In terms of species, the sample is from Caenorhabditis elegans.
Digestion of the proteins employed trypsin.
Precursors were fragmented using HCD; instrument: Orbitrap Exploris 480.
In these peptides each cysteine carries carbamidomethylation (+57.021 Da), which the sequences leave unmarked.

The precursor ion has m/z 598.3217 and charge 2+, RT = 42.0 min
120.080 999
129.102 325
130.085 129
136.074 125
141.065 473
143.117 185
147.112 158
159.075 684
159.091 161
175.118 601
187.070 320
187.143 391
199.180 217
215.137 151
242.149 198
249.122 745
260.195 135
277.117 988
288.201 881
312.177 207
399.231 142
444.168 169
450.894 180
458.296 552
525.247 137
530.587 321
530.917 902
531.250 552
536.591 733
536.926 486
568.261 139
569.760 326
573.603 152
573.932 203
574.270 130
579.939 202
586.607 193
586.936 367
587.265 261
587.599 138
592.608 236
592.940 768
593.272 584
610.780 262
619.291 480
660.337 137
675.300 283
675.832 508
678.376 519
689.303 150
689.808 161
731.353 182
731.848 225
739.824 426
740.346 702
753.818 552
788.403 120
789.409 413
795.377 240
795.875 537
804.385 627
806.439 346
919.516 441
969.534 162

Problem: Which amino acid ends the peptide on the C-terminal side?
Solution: Lysine (K).

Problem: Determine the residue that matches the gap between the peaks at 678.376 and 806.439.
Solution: The gap is 128.063, which matches glutamine (Q), residue mass 128.059.

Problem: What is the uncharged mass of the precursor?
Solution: It is 1194.629 Da, since (m/z − 1.00728) × 2 gives that value.

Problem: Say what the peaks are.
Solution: 120.080 -> immonium F, 129.102 -> y1-18, 130.085 -> y1-17, 136.074 -> immonium Y, 147.112 -> y1, 249.122 -> a2, 260.195 -> y2, 277.117 -> b2, 458.296 -> y4, 678.376 -> y6, 789.409 -> y7-17, 806.439 -> y7, 919.516 -> y8

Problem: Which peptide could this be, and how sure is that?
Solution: FEIQGYPTLK
Match probability: 0.99

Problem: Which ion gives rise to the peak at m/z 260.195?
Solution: The peak at m/z 260.195 is y2: the last 2 residues (LK), charge 1+.

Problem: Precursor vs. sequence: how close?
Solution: That is an error of +0.3 ppm, since the calculated m/z is 598.3215.

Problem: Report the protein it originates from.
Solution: Probable protein disulfide-isomerase A4 (C14B9.2, P34329), residues 101 to 110.

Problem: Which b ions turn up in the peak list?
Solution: b2.